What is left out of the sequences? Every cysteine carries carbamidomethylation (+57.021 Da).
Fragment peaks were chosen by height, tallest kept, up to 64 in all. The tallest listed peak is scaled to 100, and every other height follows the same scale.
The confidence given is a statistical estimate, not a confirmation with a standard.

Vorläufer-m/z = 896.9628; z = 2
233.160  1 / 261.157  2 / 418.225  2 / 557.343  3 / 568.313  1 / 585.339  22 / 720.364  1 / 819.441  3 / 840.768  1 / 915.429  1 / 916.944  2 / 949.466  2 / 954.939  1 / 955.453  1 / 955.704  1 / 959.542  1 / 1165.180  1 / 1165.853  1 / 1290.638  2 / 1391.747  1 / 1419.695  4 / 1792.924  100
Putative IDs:
#1 FIIEDESVSEILN[Deamidated]GVK - 0.80
Measured neutral mass: 1791.911 Da
Fragment matches: 261.157 b2, 418.225 y4, 915.429 b8-H2O, 959.542 y9, 1290.638 y12, 1419.695 y13, 1792.924 parent

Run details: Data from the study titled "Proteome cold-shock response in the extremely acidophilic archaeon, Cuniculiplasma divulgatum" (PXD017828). Species of origin: Cuniculiplasma divulgatum. Conditions of this sample: strain: S5 (JCM 30642T); material: cells; medium: modified DSMZ medium 88. The digest was prepared with trypsin.